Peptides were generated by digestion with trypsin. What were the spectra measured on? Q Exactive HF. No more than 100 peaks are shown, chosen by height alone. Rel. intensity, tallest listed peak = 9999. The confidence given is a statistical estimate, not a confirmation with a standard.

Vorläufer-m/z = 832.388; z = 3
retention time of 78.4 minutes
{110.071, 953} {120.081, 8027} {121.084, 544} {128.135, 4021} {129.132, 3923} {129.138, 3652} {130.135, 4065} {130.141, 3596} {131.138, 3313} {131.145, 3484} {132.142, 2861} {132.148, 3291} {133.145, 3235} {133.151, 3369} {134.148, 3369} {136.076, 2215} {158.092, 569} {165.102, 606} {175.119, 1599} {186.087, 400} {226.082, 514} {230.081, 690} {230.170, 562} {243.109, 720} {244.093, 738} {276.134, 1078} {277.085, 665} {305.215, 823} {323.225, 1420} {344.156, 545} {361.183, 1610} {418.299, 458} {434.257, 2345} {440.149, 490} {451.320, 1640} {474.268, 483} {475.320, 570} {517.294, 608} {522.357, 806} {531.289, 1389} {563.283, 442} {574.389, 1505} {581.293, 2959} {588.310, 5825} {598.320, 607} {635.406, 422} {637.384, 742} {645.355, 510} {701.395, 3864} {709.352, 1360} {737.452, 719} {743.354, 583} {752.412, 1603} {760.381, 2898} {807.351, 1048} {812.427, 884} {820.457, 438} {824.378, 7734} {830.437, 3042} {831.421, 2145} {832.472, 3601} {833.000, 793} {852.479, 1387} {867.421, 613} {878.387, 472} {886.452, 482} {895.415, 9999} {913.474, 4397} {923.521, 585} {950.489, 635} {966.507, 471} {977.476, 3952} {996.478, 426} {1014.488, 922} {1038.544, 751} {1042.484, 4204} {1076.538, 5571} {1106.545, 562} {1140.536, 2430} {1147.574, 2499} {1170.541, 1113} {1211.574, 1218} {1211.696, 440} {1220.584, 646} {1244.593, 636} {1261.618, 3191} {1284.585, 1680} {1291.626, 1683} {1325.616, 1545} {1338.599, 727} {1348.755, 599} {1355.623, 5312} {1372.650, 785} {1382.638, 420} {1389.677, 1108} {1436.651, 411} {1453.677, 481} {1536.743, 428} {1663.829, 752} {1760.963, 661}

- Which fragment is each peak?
  175.119 [y1 +R] | 361.183 [y3 +GE] | 474.268 [y4 +L] | 531.289 [y5 +G] | 588.310 [y6 +G] | 701.395 [y7 +L] | 830.437 [y8 +E] | 977.476 [y9 +M[Oxidation]] | 1140.536 [y10 +Y] | 1211.574 [y11 +A] | 1325.616 [y12 +N] | 1453.677 [y13 +Q] | 434.257 [b1 +[TMTpro]-E] | 581.293 [b2 +M[Oxidation]] | 709.352 [b3 +Q] | 824.378 [b4 +D] | 895.415 [b5 +A] | 1042.484 [b6 +F] | 1170.541 [b7 +Q] | 1284.585 [b8 +N] | 1355.623 [b9 +A] | 158.092 [y1-NH3] | 344.156 [y3-NH3] | 812.427 [y8-H2O] | 913.474 [y9-CH4SO] | 1076.538 [y10-CH4SO] | 1147.574 [y11-CH4SO] | 1261.618 [y12-CH4SO] | 1389.677 [y13-CH4SO] | 1436.651 [y13-NH3] | 1536.743 [y14-CH4SO] | 517.294 [b2-CH4SO] | 563.283 [b2-H2O] | 645.355 [b3-CH4SO] | 760.381 [b4-CH4SO] | 807.351 [b4-NH3] | 831.421 [b5-CH4SO] | 878.387 [b5-NH3] | 1106.545 [b7-CH4SO] | 1220.584 [b8-CH4SO] | 1291.626 [b9-CH4SO] | 1338.599 [b9-NH3] | 867.421 [a5] | 1014.488 [a6] | 186.087 [NA internal] | 243.109 [QN internal] | 244.093 [QD internal] | 276.134 [FQ internal] | 277.085 [M[Oxidation]E internal] | 440.149 [YM[Oxidation]E internal] | 120.081 [imm(F)] | 136.076 [imm(Y)] | 305.215 [whole tag] | 128.135 [tag reporter] | 129.132 [tag reporter] | 129.138 [tag reporter] | 130.135 [tag reporter] | 130.141 [tag reporter] | 131.138 [tag reporter] | 131.145 [tag reporter] | 132.142 [tag reporter] | 132.148 [tag reporter] | 133.145 [tag reporter] | 133.151 [tag reporter] | 134.148 [tag reporter] | 121.084 [imm(F) isotope]

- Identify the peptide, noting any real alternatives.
  [TMTpro]-EM[Oxidation]QDAFQNAYM[Oxidation]ELGGLGER, 99%
Probably mixed in: [TMTpro]-LGVYDADGDGDFDVDDAK[TMTpro], 3+, precursor 832.41. Ions: 451.320 [y1] | 475.320 [b2] | 522.357 [y2] | 574.389 [b3] | 637.384 [y3] | 737.452 [b4] | 752.412 [y4] | 852.479 [b5] | 923.521 [b6] | 966.507 [y6] | 1038.544 [b7] | 1382.638 [b11]